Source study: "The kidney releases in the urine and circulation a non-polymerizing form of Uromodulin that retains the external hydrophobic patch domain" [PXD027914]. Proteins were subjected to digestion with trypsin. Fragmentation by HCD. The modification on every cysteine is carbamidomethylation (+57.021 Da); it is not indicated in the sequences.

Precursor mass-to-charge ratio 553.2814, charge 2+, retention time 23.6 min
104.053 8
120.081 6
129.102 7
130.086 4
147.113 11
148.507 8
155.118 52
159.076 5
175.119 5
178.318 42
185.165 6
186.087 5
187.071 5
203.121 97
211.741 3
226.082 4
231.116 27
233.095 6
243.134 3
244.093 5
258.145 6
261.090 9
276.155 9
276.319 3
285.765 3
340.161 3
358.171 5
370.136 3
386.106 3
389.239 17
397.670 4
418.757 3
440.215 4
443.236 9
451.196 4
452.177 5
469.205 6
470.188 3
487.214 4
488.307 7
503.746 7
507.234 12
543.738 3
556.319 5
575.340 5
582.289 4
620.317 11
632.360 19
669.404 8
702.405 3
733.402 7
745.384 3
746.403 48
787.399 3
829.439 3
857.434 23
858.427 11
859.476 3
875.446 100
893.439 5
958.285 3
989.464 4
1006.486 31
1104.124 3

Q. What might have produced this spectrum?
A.
1. VMENGSVIEK | secure, 99%

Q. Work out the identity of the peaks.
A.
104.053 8 immonium M
120.081 6 ?
129.102 7 y1-H2O
130.086 4 y1-NH3
147.113 11 y1
148.507 8 ?
155.118 52 ?
159.076 5 ?
175.119 5 ?
178.318 42 ?
185.165 6 ?
186.087 5 ?
187.071 5 ?
203.121 97 a2
211.741 3 ?
226.082 4 int EN-H2O
231.116 27 b2
233.095 6 int ME-CO
243.134 3 int IE
244.093 5 int EN
258.145 6 y2-H2O
261.090 9 int ME
276.155 9 y2
276.319 3 ?
285.765 3 ?
340.161 3 ?
358.171 5 int NGSV
370.136 3 ?
386.106 3 ?
389.239 17 y3
397.670 4 ?
418.757 3 ?
440.215 4 ?
443.236 9 ?
451.196 4 ?
452.177 5 ?
469.205 6 ?
470.188 3 ?
487.214 4 ?
488.307 7 y4
503.746 7 y9++
507.234 12 ?
543.738 3 ?
556.319 5 ?
575.340 5 y5
582.289 4 ?
620.317 11 ?
632.360 19 y6
669.404 8 ?
702.405 3 ?
733.402 7 ?
745.384 3 ?
746.403 48 y7
787.399 3 ?
829.439 3 ?
857.434 23 y8-H2O
858.427 11 y8-NH3
859.476 3 ?
875.446 100 y8
893.439 5 ?
958.285 3 ?
989.464 4 y9-NH3
1006.486 31 y9
1104.124 3 ?